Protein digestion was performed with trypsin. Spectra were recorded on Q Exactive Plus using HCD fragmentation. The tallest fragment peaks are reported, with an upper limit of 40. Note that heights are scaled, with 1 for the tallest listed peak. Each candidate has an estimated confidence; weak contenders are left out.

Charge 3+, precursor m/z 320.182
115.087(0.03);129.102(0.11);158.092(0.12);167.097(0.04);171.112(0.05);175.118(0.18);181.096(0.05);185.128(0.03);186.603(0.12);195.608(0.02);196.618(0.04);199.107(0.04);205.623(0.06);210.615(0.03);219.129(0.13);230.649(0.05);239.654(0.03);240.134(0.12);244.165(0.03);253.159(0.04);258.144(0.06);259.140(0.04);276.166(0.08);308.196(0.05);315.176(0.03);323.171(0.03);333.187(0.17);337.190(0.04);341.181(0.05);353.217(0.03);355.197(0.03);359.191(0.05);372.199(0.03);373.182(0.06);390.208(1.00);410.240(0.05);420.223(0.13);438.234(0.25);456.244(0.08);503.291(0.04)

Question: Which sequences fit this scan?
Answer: EKPTLGGTR
Posterior probability: 99%
Not ruled out: n/a

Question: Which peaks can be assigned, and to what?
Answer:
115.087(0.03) [?];129.102(0.11) [?];158.092(0.12) [y1-NH3];167.097(0.04) [y3^2];171.112(0.05) [int(LG)];175.118(0.18) [y1];181.096(0.05) [int(PT-H2O)];185.128(0.03) [?];186.603(0.12) [y4-H2O^2];195.608(0.02) [y4^2];196.618(0.04) [?];199.107(0.04) [int(PT)];205.623(0.06) [?];210.615(0.03) [?];219.129(0.13) [?];230.649(0.05) [?];239.654(0.03) [?];240.134(0.12) [b2-H2O];244.165(0.03) [?];253.159(0.04) [?];258.144(0.06) [b2];259.140(0.04) [y2-NH3];276.166(0.08) [y2];308.196(0.05) [?];315.176(0.03) [y3-H2O];323.171(0.03) [?];333.187(0.17) [y3];337.190(0.04) [b3-H2O];341.181(0.05) [?];353.217(0.03) [?];355.197(0.03) [b3];359.191(0.05) [?];372.199(0.03) [y4-H2O];373.182(0.06) [y4-NH3];390.208(1.00) [y4];410.240(0.05) [?];420.223(0.13) [?];438.234(0.25) [b4-H2O];456.244(0.08) [b4];503.291(0.04) [y5]

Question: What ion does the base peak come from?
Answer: The ion at m/z 390.208 is y4, corresponding to the last 4 residues (GGTR), charge 1+.